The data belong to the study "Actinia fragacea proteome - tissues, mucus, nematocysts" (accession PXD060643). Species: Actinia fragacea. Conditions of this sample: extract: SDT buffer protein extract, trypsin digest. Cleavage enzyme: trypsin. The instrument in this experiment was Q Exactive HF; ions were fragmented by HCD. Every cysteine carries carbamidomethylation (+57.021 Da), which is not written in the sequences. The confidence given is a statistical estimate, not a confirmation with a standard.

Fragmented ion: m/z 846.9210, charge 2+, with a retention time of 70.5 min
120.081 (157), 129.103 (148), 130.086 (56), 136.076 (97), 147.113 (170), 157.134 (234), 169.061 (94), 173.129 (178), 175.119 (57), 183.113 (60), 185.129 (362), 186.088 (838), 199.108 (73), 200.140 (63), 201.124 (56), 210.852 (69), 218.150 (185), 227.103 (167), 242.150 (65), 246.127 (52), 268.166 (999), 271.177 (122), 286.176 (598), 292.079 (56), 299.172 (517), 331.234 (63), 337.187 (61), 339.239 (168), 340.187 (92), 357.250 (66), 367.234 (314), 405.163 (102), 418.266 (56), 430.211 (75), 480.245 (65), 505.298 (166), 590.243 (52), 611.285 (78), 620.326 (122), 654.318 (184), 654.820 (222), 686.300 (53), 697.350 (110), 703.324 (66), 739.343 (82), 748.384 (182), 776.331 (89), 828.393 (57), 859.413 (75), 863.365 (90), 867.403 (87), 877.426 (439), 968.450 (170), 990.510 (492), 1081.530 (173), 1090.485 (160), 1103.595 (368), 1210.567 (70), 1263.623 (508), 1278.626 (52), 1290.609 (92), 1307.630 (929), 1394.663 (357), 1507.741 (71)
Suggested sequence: ANIMCLLEQDSSLAK 99%
Elemental formula: C70H121N19O25S2 | Theoretical neutral mass: 1691.8222 Da | Explained intensity: 46% | Residues the ladder does not order: A1-N2
Fragment matches:
m/z 129.103: y1-H2O
m/z 130.086: y1-NH3
m/z 147.113: y1
m/z 169.061: b2-NH3
m/z 186.088: b2
m/z 200.140: y2-H2O
m/z 201.124: y2-NH3
m/z 218.150: y2
m/z 271.177: a3
m/z 292.079: int MC
m/z 299.172: b3
m/z 331.234: y3
m/z 405.163: int IMC
m/z 418.266: y4
m/z 430.211: b4
m/z 505.298: y5
m/z 590.243: b5
m/z 620.326: y6
m/z 686.300: b6-NH3
m/z 703.324: b6
m/z 748.384: y7
m/z 859.413: y8-H2O
m/z 877.426: y8
m/z 990.510: y9
m/z 1103.595: y10
m/z 1263.623: y11
m/z 1394.663: y12
m/z 1507.741: y13
Probably co-isolated: ALTVPELTQQMFDAK (2+, m/z 846.44): b2 185.129, b3 286.176, y4 480.245, y5 611.285, y6 739.343, y7 867.403, y8 968.450, y9 1081.530, y11 1307.630